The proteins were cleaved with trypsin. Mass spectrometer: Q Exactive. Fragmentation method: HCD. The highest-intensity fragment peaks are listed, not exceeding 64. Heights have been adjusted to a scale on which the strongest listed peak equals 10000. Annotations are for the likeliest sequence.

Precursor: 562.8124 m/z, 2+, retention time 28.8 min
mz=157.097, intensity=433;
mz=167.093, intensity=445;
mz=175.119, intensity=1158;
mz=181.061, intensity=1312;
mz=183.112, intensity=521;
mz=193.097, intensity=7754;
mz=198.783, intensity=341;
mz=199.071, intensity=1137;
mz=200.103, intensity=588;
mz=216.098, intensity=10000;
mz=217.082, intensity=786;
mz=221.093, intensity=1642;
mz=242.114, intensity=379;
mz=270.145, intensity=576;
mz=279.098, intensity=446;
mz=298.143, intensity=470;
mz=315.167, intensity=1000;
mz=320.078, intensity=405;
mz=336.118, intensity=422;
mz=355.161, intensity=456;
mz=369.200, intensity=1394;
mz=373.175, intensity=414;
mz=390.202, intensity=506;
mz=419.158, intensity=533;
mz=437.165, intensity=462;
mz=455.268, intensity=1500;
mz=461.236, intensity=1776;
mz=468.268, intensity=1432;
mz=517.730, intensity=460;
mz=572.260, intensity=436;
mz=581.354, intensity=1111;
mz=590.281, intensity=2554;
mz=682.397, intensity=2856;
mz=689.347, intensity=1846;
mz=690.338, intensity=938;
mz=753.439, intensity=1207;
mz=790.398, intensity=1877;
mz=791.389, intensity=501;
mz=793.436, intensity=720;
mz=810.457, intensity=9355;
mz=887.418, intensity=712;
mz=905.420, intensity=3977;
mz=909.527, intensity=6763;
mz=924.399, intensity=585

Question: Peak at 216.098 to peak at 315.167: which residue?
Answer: Delta = 99.069; match: valine (V) (residue mass 99.068).

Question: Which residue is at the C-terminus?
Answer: R (arginine).

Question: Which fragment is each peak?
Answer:
| m/z | ion |
|---|---|
| 157.097 | int(VG) |
| 175.119 | y(1) |
| 199.071 | b(2)-NH3 |
| 216.098 | b(2) |
| 298.143 | b(3)-NH3 |
| 315.167 | b(3) |
| 355.161 | b(4)-NH3 |
| 369.200 | y(2) |
| 455.268 | y(8)^2 |
| 468.268 | y(3) |
| 581.354 | y(4) |
| 682.397 | y(5) |
| 753.439 | y(6) |
| 793.436 | y(7)-NH3 |
| 810.457 | y(7) |
| 909.527 | y(8) |

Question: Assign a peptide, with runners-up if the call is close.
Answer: SQVGATIVH(+57.02)R [high]

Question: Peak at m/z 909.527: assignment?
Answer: The peak at m/z 909.527 belongs to y(8), i.e. the last 8 residues (VGATIVHR), charge 1+.